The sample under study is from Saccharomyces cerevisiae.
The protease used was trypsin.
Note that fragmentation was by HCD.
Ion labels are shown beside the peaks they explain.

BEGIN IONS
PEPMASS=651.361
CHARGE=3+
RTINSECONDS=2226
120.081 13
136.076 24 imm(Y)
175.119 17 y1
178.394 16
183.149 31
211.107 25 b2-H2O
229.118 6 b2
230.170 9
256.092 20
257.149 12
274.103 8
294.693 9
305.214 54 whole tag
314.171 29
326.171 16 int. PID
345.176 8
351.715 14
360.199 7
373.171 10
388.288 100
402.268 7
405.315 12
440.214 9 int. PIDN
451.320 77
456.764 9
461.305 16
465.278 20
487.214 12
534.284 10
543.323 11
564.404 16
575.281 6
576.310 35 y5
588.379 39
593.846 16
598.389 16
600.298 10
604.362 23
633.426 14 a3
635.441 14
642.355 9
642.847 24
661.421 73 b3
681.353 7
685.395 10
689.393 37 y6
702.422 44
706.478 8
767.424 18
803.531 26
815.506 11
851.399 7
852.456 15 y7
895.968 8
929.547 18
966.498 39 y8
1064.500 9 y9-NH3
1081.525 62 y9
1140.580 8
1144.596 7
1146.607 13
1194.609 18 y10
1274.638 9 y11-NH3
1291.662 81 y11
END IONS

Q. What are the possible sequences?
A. [Acetyl]-SVK[TMTpro]PIDNYITNSVR
Estimated confidence: very high, 99%

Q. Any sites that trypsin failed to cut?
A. None present.

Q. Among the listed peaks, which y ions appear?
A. y1, y5, y6, y7, y8, y9, y10 and y11.

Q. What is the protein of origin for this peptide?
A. Signal recognition particle subunit SRP21 (SRP21, P32342), residues 2 to 15.

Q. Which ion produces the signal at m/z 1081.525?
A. The m/z 1081.525 peak is y9, meaning the last 9 residues (DNYITNSVR), charge 1+.